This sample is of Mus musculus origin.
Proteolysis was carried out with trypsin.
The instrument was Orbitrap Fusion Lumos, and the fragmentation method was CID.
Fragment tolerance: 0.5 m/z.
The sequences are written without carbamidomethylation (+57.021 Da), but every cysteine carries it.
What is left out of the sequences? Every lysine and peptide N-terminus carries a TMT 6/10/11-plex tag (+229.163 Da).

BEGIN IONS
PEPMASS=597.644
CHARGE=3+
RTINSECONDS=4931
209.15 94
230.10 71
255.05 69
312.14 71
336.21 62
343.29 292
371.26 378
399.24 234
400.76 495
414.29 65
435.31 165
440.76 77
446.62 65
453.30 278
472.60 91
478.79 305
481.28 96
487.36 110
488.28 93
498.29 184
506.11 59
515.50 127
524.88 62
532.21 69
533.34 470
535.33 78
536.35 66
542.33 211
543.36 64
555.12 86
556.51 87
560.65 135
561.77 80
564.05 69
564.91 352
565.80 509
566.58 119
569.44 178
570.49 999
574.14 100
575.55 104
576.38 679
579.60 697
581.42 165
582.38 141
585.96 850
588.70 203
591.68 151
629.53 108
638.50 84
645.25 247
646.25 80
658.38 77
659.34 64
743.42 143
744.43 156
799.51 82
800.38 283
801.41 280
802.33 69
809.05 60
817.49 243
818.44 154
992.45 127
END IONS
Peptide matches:
1. LAQSNGW(kyn)GVM(ox)VSHR (confidence 0.90)
Modifications: oxidation to kynurenine on W7 and oxidation on M10 | Theoretical neutral mass: 1789.9096 Da | Explained intensity: 26% | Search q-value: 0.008 | Measured neutral mass: 1789.910 Da | Stretches of unproven order: G6-G8
Labelled peaks:
312.14  y2
399.24  y3
498.29  y4
645.25  y5
744.43  y6
524.88  y9++
343.29  b1
414.29  b2
542.33  b3
629.53  b4
743.42  b5
574.14  b9++
809.05  b13++
481.28  y4-NH3
564.91  b9-H2O++
638.50  b10-H2O++
400.76  b6++ or y7++
591.68  precursor-H2O+++
543.36  b3 isotope
646.25  y5 isotope